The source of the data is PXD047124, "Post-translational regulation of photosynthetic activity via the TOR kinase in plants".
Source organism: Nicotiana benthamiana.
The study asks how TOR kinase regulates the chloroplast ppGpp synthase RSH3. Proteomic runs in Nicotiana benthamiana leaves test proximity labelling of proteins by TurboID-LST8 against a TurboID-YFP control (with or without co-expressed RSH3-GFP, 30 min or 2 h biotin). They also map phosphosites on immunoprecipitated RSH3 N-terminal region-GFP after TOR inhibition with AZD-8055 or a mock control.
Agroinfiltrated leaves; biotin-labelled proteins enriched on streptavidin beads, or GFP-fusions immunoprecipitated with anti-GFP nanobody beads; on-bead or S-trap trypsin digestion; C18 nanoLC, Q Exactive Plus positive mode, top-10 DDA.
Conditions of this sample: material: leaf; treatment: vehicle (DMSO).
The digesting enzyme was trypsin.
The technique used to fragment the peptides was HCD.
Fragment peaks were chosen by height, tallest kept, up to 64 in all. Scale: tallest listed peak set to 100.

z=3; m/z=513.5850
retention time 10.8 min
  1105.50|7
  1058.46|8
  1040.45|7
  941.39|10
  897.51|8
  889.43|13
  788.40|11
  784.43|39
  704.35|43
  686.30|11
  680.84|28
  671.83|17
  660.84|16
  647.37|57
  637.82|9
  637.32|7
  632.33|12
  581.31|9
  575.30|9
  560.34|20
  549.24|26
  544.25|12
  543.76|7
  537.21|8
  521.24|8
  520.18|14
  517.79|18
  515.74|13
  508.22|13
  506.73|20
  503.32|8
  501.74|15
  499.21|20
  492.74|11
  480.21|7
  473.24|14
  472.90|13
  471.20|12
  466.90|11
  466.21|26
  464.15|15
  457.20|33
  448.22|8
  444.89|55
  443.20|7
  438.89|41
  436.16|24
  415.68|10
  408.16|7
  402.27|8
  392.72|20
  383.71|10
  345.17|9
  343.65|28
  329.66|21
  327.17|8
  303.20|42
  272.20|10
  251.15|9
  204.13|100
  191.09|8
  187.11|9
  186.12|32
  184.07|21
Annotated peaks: 204.13 (y2+); 647.37 (y7+); 704.35 (y14++); 303.20 (y3+); 784.43 (y8+); 186.12 (y2-H2O+); 392.72 (y8++); 560.34 (y6+); 517.79 (y10++); 660.84 (y13++); 632.33 (y12++); 383.71 (y8-H2O++); 345.17 (SGTV internal); 187.11 (y2-NH3+); 191.09 (a2+); 897.51 (y9+); 402.27 (y4+); 503.32 (y5+)
First choice: MSGGD[+57.0215]HIHSGTVVGK
Probability correct: 45%
Lower-ranked matches: MSGGDH[+57.0215]IHSGTVVGK (15%)